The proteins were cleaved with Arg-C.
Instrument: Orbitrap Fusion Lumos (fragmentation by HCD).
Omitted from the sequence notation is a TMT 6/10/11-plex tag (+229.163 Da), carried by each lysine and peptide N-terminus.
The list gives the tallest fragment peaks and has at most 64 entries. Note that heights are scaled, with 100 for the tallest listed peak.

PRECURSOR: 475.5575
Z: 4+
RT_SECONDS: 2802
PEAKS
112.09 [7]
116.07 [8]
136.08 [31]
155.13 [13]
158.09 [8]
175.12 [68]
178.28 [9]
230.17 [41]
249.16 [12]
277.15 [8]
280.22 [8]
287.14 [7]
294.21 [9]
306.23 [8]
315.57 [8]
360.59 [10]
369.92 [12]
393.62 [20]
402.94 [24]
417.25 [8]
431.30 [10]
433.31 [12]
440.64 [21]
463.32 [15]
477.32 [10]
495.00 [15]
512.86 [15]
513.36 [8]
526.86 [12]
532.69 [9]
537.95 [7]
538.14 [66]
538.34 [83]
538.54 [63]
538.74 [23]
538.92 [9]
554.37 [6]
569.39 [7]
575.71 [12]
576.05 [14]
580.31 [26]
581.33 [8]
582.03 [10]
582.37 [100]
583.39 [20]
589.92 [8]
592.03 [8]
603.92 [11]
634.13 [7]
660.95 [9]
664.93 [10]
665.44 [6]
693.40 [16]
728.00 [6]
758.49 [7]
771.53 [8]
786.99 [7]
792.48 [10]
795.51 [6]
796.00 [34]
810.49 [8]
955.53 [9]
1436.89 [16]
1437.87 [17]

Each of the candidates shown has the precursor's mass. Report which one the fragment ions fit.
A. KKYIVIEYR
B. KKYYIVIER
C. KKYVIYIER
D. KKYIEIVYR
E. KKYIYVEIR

C. Matched ions (b and y): 10 for A, 11 for B, 16 for C, 8 for D and 10 for E.

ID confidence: firm
Fragment annotation: 112.09 -> imm R-17, 136.08 -> imm Y, 158.09 -> y1-17, 175.12 -> y1, 230.17 -> cleaved tag, 287.14 -> y2-17, 294.21 -> b1^2+, 315.57 -> b2^3+, 369.92 -> b3^3+, 402.94 -> b4^3+, 417.25 -> y3, 440.64 -> b5^3+, 495.00 -> b6^3+, 532.69 -> b7^3+, 554.37 -> b3^2+, 575.71 -> b8^3+, 580.31 -> y4, 603.92 -> b4^2+, 693.40 -> y5, 792.48 -> y6, 955.53 -> y7